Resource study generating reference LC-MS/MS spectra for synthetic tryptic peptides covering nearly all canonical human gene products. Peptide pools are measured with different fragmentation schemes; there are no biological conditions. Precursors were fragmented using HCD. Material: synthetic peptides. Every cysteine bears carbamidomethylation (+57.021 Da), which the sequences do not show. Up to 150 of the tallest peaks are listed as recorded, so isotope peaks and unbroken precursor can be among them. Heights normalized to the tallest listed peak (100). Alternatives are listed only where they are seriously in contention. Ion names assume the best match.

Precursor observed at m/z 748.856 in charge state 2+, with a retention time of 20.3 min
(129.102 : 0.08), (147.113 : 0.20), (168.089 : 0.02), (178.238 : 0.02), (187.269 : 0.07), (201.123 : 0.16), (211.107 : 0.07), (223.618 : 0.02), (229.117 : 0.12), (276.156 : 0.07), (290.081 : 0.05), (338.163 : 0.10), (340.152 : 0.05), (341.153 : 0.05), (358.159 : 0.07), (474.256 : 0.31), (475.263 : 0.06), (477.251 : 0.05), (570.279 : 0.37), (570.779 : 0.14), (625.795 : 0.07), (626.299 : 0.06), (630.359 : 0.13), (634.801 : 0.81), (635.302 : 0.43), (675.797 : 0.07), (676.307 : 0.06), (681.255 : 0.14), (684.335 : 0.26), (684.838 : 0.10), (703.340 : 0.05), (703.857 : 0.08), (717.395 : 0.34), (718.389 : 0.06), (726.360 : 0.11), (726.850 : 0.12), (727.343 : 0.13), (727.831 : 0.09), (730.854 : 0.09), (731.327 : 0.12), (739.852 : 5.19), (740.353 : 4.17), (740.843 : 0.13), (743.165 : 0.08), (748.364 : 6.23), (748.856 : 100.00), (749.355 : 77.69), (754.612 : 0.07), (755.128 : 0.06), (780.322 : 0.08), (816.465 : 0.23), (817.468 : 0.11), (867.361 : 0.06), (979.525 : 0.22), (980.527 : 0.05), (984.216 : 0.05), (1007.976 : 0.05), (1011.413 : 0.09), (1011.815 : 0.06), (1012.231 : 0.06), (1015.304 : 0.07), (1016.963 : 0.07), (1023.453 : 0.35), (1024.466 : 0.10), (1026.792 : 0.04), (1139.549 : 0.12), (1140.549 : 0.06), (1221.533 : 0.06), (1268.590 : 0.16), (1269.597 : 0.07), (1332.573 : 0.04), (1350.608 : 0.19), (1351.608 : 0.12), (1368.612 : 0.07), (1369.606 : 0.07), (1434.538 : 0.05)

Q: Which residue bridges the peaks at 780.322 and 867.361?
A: The spacing of 87.039 matches serine (S), whose residue mass is 87.032.

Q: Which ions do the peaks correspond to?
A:
748.86 → precursor^2
749.36 → precursor^2 M+1
739.85 → precursor-H2O^2
740.35 → precursor-H2O^2 M+1
634.80 → y10^2
635.30 → y10^2 M+1
570.28 → y9^2
1023.45 → b8
717.40 → y6
474.26 → y4
684.34 → y11^2
816.47 → y7
979.53 → y8
147.11 → y1
1350.61 → b11
1268.59 → y10
201.12 → a2
570.78 → y9^2 M+1
681.26 → b5
630.36 → y5
229.12 → b2
1139.55 → y9
1351.61 → b11 M+1
817.47 → y7 M+1
684.84 → y11^2 M+1
129.10 → y1-H2O
780.32 → b6
1269.60 → y10 M+1
358.16 → b3
675.80 → b11^2
625.80 → y10-H2O^2
211.11 → b2-H2O
276.16 → y2
626.30 → y10-H2O^2 M+1
1221.53 → b10
475.26 → y4 M+1
1140.55 → y9 M+1
867.36 → b7
340.15 → b3-H2O
290.08 → internal EC
980.53 → y8 M+1
1332.57 → b11-H2O

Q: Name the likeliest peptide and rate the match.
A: EVECYVSRPTEK, almost certain, 99%

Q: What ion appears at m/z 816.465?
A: Identity of m/z 816.465: y7 - the last 7 residues (VSRPTEK), charge 1+.

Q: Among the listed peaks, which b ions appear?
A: b2, b3, b5, b6, b7, b8, b10 and b11.

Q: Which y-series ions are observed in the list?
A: y1, y2, y4, y5, y6, y7, y8, y9, y10 and y11.